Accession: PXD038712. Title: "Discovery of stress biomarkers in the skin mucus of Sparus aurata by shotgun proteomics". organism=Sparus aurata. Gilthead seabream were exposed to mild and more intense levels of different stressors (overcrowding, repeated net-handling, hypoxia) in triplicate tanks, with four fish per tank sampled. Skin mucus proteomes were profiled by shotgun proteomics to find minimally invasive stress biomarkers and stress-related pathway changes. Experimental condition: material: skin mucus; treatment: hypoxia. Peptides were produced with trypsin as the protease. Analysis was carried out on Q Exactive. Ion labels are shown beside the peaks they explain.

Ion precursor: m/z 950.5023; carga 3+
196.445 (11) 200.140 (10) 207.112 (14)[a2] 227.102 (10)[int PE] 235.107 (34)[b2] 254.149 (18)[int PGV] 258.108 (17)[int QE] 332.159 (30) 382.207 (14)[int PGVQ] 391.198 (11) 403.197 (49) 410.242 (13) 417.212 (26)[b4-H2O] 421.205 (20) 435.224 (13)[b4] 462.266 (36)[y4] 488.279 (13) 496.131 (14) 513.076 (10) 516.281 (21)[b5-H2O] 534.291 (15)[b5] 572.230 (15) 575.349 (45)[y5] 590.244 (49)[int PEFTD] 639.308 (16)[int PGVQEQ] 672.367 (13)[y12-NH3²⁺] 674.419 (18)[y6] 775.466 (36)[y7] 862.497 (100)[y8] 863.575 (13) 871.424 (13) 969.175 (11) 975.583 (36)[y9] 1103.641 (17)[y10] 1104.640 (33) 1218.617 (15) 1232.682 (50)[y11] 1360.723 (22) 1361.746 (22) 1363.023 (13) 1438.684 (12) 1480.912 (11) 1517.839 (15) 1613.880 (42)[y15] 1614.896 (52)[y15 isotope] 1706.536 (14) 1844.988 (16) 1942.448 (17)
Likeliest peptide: YALSVPEFTDLPGVQEQLSTVLSTVR
How sure: 0.99
Molecular formula: C128H205N31O42
Calculated mass: 2848.4858 Da
Share of listed intensity explained: 62%
Cleavages seen: 12 of 25
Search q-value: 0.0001
Neutral mass: 2848.485 Da
Order taken from the database: Y1-A2, L3-S4, P6-L11, P12-Q15, S23-R26